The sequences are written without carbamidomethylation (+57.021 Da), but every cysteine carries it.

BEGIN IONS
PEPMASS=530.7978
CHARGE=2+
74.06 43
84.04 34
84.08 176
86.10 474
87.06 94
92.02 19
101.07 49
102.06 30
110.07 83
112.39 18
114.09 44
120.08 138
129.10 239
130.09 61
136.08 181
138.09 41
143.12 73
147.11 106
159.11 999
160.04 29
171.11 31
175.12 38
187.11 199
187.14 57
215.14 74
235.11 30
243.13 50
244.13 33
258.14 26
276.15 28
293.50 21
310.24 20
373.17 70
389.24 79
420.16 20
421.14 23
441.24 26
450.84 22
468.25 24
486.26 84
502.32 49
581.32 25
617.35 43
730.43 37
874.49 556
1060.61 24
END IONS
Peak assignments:
* 84.04 = Imm-E-H2O
* 84.08 = Imm-K-NH3
* 86.10 = Imm-L/I
* 102.06 = Imm-E
* 129.10 = y1-H2O
* 130.09 = y1-NH3
* 147.11 = y1
* 159.11 = a2
* 187.11 = b2
* 215.14 = IE-CO internal
* 243.13 = IE internal
* 244.13 = b3
* 258.14 = y2-H2O
* 276.15 = y2
* 373.17 = GSID internal
* 389.24 = y3
* 502.32 = y4
* 617.35 = y5
* 730.43 = y6
* 874.49 = y8
Best hit: SVGSIDIIEK, 99%
PTMs: none; Mass error: -0.1 ppm; Matched intensity: 73%; Backbone bonds with an ion: 8 of 9; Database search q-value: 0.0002; Source protein: DNA mismatch repair protein MutS2 (SAMN05444388_11072, A0A1M5SPA9); Protein's organism: Flavobacterium johnsoniae; Neutral mass: 1059.581 Da; Order taken from the database: S1-V2

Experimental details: organism=Flavobacterium johnsoniae. The digesting enzyme was trypsin. Acquisition instrument: Q Exactive Plus. Multiply charged fragments may be listed at their singly charged m/z, since the data were charge-deconvoluted.